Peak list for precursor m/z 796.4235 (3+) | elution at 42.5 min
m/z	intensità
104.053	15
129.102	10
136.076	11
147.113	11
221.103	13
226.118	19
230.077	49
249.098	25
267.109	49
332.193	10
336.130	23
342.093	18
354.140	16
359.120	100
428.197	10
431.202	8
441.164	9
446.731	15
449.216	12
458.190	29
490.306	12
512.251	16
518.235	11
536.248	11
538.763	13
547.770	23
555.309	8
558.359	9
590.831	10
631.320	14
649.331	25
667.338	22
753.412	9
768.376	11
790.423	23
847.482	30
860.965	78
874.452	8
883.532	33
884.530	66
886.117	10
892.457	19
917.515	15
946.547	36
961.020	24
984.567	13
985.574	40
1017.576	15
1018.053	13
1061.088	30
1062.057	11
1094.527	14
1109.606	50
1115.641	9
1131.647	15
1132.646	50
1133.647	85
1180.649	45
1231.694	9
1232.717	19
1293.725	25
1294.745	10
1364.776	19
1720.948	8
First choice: EHSLSLPQMALAYVNSRPFVK (very strong)
Modifications: none
Chemical formula: C108H171N29O30S
Monoisotopic mass: 2386.2467 Da
Mass error: +0.8 ppm
Explained intensity: 56%
Bond coverage: 15 of 20
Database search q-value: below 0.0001
From protein: Protein tas (Celly_1056, F0RET0)
Measured neutral mass: 2386.249 Da
Order not fixed by the main ion series: P7-Q8, N15-R17, P18-V20
Matched peaks: 104.053: imm(M); 129.102: y1-H2O; 136.076: imm(Y); 147.113: y1; 226.118: int. PQ; 249.098: b2-H2O; 267.109: b2; 336.130: b3-H2O; 354.140: b3; 428.197: int. PQMA; 446.731: b8++; 449.216: b4-H2O; 490.306: y4; 512.251: b9++; 536.248: b5-H2O; 538.763: b10-H2O++; 547.770: b10++; 555.309: y9++; 590.831: y10++; 631.320: b12-NH3++; 649.331: b6-H2O; 667.338: b6; 753.412: y20+++; 790.423: prec-H2O+++; 847.482: y7; 860.965: y15++; 874.452: b8-H2O; 892.457: b8; 917.515: y16++; 946.547: y8; 961.020: y17++; 1017.576: y18++; 1061.088: y19++; 1094.527: b10; 1109.606: y9; 1180.649: y10; 1293.725: y11; 1364.776: y12; 1720.948: y15
Further peaks fit a co-eluting peptide: DNEVFTPIDLINAK (2+, m/z 794.92): 230.077: b2; 332.193: y3; 359.120: b3; 458.190: b4; 558.359: y5; 883.532: y8; 1131.647: y10

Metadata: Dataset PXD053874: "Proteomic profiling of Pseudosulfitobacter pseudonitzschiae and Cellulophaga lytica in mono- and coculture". The study covers Cellulophaga lytica and Pseudosulfitobacter pseudonitzschiae. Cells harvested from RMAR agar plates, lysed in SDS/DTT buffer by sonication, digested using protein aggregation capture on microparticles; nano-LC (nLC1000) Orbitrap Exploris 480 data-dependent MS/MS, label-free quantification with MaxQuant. Proteolytic enzyme: trypsin. Tandem mass spectra were obtained on Orbitrap Exploris 480 by means of HCD fragmentation.